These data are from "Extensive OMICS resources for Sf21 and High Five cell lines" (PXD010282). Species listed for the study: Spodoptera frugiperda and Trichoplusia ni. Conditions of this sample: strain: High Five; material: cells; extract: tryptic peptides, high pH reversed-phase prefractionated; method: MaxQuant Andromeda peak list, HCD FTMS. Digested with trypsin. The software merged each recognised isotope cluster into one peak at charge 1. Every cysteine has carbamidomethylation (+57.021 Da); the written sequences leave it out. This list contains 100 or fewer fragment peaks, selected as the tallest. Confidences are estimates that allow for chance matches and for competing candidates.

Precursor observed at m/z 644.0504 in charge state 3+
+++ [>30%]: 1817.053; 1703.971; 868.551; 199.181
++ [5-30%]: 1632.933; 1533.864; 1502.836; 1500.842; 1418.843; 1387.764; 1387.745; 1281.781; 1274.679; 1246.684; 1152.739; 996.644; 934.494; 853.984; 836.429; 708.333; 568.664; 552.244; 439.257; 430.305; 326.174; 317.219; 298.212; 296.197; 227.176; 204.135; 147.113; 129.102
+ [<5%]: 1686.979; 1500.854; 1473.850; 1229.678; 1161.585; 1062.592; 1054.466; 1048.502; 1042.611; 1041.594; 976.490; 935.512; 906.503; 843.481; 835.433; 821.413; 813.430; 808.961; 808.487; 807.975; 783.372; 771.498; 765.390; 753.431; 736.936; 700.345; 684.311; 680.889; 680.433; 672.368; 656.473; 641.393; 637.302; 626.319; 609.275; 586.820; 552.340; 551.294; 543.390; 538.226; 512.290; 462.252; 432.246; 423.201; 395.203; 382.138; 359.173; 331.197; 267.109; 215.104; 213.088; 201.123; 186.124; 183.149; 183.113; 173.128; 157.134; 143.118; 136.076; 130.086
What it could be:
1. LLAVDHEGVKPDILILGK, very strong, 99%
Mods: none | Elemental formula: C89H152N22O25 | Mass error: -0.3 ppm | Backbone bonds with an ion: 17 of 17 | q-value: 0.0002 | Protein: Ornithine aminotransferase (LOC113501941, A0A7E5WEH0) | Species: Trichoplusia ni | Observed mass: 1929.129 Da
Peak annotations: {"129.10": "y1-H2O", "130.09": "y1-NH3", "147.11": "y1", "186.12": "y2-H2O", "199.18": "a2", "204.14": "y2", "213.09": "int PD", "215.10": "int VD", "227.18": "b2", "267.11": "int HE", "298.21": "b3", "317.22": "y3", "326.17": "int PDI", "382.14": "int DHE", "423.20": "int AVDH", "430.31": "y4", "439.26": "int PDIL", "543.39": "y5", "552.34": "int PDILI", "568.66": "y16+++", "641.39": "y12++", "656.47": "y6", "771.50": "y7", "835.43": "b8", "843.48": "y16-H2O++", "868.55": "y8", "906.50": "a9", "934.49": "b9", "996.64": "y9", "1062.59": "b10", "1152.74": "y11", "1246.68": "a12", "1274.68": "b12", "1281.78": "y12", "1387.76": "b13", "1418.84": "y13", "1500.84": "b14", "1533.86": "y14", "1632.93": "y15", "1703.97": "y16", "1817.05": "y17"}